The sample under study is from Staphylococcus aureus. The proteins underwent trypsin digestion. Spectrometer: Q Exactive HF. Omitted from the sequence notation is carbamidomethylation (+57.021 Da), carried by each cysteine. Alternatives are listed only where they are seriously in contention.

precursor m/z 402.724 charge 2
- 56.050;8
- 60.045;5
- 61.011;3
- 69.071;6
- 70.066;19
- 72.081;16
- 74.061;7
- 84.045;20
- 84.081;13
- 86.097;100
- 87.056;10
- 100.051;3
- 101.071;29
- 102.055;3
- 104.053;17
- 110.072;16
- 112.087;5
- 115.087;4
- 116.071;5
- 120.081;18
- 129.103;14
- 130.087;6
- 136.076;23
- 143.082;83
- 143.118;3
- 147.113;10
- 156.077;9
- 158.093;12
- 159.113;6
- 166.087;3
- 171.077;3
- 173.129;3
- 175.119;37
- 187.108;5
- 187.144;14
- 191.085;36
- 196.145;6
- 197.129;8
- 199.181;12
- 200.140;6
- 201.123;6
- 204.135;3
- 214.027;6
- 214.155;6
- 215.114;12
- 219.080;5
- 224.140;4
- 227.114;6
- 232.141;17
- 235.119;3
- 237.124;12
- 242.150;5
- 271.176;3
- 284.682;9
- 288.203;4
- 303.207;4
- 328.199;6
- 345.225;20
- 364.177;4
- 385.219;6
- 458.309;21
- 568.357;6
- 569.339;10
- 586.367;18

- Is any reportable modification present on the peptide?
  No, nothing to report.

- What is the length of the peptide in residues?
  7 residues in total.

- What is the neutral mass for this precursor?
  The value is 803.433 Da, the product of (m/z − 1.00728) and 2.

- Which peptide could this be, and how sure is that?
    SMQLLGR (prob. 0.99)

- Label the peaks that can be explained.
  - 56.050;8 none
- 60.045;5 a1
- 61.011;3 none
- 69.071;6 none
- 70.066;19 none
- 72.081;16 none
- 74.061;7 none
- 84.045;20 Q-NH3 immonium
- 84.081;13 none
- 86.097;100 L/I immonium
- 87.056;10 none
- 100.051;3 none
- 101.071;29 Q immonium
- 102.055;3 none
- 104.053;17 M immonium
- 110.072;16 none
- 112.087;5 R-NH3 immonium
- 115.087;4 none
- 116.071;5 none
- 120.081;18 none
- 129.103;14 none
- 130.087;6 none
- 136.076;23 none
- 143.082;83 none
- 143.118;3 none
- 147.113;10 none
- 156.077;9 none
- 158.093;12 y1-NH3
- 159.113;6 none
- 166.087;3 none
- 171.077;3 none
- 173.129;3 none
- 175.119;37 y1
- 187.108;5 none
- 187.144;14 none
- 191.085;36 a2
- 196.145;6 none
- 197.129;8 none
- 199.181;12 none
- 200.140;6 none
- 201.123;6 none
- 204.135;3 none
- 214.027;6 none
- 214.155;6 none
- 215.114;12 y2-NH3
- 219.080;5 b2
- 224.140;4 none
- 227.114;6 none
- 232.141;17 y2
- 235.119;3 none
- 237.124;12 none
- 242.150;5 none
- 271.176;3 none
- 284.682;9 none
- 288.203;4 none
- 303.207;4 none
- 328.199;6 y3-NH3
- 345.225;20 y3
- 364.177;4 none
- 385.219;6 none
- 458.309;21 y4
- 568.357;6 none
- 569.339;10 y5-NH3
- 586.367;18 y5

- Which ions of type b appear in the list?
  b2.